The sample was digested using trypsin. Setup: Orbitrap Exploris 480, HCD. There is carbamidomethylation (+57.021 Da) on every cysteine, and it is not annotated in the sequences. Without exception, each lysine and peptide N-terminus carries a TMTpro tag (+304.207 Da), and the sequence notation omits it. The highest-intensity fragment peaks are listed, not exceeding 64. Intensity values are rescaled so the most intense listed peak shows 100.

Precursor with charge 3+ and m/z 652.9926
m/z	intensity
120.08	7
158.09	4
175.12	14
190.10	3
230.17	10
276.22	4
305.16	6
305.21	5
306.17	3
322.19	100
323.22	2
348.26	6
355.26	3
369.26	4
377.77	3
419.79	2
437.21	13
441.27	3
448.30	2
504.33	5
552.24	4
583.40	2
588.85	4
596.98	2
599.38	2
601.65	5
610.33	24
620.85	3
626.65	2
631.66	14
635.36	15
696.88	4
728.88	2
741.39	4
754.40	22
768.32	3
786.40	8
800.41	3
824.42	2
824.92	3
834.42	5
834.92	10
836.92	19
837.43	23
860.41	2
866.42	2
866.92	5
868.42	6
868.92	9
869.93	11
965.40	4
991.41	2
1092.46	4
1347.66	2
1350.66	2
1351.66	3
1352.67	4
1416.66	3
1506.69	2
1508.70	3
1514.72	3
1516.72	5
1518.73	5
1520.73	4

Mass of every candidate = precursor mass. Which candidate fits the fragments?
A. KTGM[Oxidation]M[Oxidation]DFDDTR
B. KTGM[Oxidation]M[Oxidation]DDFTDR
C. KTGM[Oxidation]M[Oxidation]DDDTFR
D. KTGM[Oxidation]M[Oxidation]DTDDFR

Answer: D, KTGM[Oxidation]M[Oxidation]DTDDFR. How many b and y ions does each candidate match? 5 for A, 6 for B, 6 for C and 8 for D.

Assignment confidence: 99%
Identified fragments: 322.19 = y2 | 631.66 = parent-CH4SO^3 | 175.12 = y1 | 437.21 = y3 | 120.08 = immonium F | 305.16 = y2-NH3 | 305.21 = intact tag | 158.09 = y1-NH3 | 369.26 = b1^2 | 552.24 = y4 | 768.32 = y6 | 419.79 = b2^2 | 448.30 = b3^2